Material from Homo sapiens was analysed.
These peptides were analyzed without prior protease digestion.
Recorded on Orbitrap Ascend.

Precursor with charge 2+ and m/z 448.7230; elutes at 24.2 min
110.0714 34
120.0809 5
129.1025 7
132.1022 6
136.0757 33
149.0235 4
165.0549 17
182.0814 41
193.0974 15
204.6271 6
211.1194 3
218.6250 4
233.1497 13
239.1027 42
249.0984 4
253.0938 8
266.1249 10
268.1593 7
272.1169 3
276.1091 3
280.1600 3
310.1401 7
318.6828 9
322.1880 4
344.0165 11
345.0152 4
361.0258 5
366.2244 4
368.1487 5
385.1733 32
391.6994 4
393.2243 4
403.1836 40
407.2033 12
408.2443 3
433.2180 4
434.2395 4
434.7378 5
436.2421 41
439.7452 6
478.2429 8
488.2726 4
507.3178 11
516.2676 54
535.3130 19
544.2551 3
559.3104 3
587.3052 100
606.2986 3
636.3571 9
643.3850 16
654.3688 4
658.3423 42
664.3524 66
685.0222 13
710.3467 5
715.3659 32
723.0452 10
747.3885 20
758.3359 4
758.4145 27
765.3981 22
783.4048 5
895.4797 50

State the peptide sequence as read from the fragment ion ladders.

A neutral mass of 895.431 Da follows from the precursor at m/z 448.7230 with charge 2+.

y series, read from the C-terminus, beginning at water plus a proton (19.018):
y1 182.0814: +163.0636 = Y
y2 239.1027: +57.0213 = G
y3 310.1401: +71.0374 = A
What is left from the last y ion to MH+: 586.30 = residues not identified by this step

b ions in order from the N-terminus, measured from a proton (1.007):
b2 266.1249: +265.1176 = maybe H + Q; order not shown
b3 403.1836: +137.0587 = H
b4 516.2676: +113.0840 = L/I
b5 587.3052: +71.0376 = A
b6 658.3423: +71.0371 = A
b7 715.3659: +57.0236 = G
Remainder from the last b ion to MH+ minus water: 163.06 = Y

Reading, N- to C-terminus: <265.1176>HLAAGY (unresolved stretches are given as masses). Any L could be I.

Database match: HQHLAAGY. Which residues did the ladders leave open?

HQ weighs 265.117, for the gap of 265.1176.
Calculated mass 895.430 Da; observed 895.431 Da.

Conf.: 0.99
Interpreted peaks: 110.0714 [Imm-H], 136.0757 [Imm-Y], 182.0814 [y1], 239.1027 [y2], 249.0984 [b2-NH3], 266.1249 [b2], 310.1401 [y3], 322.1880 [internal HLA], 385.1733 [b3-H2O], 393.2243 [internal HLAA], 403.1836 [b3], 488.2726 [a4], 516.2676 [b4], 559.3104 [a5], 587.3052 [b5], 658.3423 [b6], 715.3659 [b7]